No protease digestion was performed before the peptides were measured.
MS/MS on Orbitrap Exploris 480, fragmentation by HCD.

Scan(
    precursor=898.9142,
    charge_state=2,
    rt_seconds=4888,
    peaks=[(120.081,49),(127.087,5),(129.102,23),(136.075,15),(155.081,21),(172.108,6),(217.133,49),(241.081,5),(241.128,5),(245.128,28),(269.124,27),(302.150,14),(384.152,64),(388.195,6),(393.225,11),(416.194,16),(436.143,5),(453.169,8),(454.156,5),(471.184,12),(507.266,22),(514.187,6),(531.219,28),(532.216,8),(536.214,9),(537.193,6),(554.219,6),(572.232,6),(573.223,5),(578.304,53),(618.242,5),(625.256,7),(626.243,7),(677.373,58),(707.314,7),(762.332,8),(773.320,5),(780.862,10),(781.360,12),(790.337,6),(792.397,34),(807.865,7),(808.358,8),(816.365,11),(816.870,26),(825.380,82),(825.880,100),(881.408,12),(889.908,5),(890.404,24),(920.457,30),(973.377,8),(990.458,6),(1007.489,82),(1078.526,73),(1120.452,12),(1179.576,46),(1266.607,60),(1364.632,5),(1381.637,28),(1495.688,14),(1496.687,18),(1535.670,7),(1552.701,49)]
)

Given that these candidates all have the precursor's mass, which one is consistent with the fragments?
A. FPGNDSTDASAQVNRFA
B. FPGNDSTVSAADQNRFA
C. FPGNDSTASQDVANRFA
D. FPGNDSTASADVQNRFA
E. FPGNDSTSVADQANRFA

Result: C, FPGNDSTASQDVANRFA. The b and y ions that match come to 15 for A, 15 for B, 21 for C, 18 for D and 16 for E.

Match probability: 99%
Marked peaks:
mz,ion
393.23,y3 +RFA
507.27,y4 +N
578.30,y5 +A
677.37,y6 +V
792.40,y7 +D
920.46,y8 +Q
1007.49,y9 +S
1078.53,y10 +A
1179.58,y11 +T
1266.61,y12 +S
1381.64,y13 +D
1495.69,y14 +N
1552.70,y15 +G
825.38,y16++ +P
245.13,b2 +FP
302.15,b3 +G
416.19,b4 +N
531.22,b5 +D
790.34,b8 +STA
1120.45,b11 +SQD
780.86,b15++
990.46,y9-NH3
1535.67,y15-NH3
816.87,y16-NH3++
217.13,a2
388.20,a4
889.91,parent-H2O++
890.40,parent-NH3++
127.09,int PG-CO
155.08,int PG
269.12,int PGN
384.15,int PGND
471.18,int PGNDS
572.23,int PGNDST
120.08,imm F
781.36,b15++ M+1
825.88,y16++ M+1
1496.69,y14 M+1